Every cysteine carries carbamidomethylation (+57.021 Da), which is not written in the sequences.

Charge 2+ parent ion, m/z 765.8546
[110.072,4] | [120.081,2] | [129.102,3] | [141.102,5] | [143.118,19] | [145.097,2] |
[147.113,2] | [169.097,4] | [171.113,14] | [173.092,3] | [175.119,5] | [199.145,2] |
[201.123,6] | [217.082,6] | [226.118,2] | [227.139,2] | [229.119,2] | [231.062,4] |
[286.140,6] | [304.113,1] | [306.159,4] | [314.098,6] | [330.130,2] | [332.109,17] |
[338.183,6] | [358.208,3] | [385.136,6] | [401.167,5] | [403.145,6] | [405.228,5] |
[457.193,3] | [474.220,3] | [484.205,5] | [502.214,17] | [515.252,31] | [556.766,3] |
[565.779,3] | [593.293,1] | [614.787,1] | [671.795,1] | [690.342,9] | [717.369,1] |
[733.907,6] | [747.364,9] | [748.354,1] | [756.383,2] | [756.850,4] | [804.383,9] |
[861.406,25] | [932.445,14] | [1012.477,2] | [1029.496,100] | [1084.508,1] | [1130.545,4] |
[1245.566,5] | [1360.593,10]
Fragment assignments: y1+ +R at 175.12; y2+ +M at 306.16; y3+ +V at 405.23; y5+ +GM at 593.29; y6+ +P at 690.34; y7+ +G at 747.36; y8+ +G at 804.38; y9+ +G at 861.41; y10+ +A at 932.45; y11+ +P at 1029.50; y11++ at 515.25; y12+ +T at 1130.55; y12++ at 565.78; y13+ +D at 1245.57; y14+ +D at 1360.59; b2+ +AV at 171.11; b3+ +D at 286.14; b4+ +D at 401.17; b5+ +T at 502.21; y11-NH3+ at 1012.48; y12-H2O++ at 556.77; y14-H2O++ at 671.80; b5-H2O+ at 484.21; a2+ at 143.12; a5+ at 474.22; precursor-H2O++ at 756.85; PA-CO internal at 141.10; PA internal at 169.10; DT internal at 217.08; PAG internal at 226.12; DD internal at 231.06; DDT-H2O internal at 314.10; VDD internal at 330.13; DDT internal at 332.11
Suggested sequence: AVDDTPAGGGPGMVMR (0.99)
Calculated mass: 1529.6966 Da
Matched intensity: 85%
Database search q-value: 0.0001
Order not shown by the fragments: A1-V2, G12-M13

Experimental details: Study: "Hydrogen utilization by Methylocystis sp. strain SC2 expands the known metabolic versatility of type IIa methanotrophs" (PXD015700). Taxonomy: Methylocystis hydrogenophila. Sample details: strain: SC2; material: cells. Protease: trypsin. The instrument used was Q Exactive.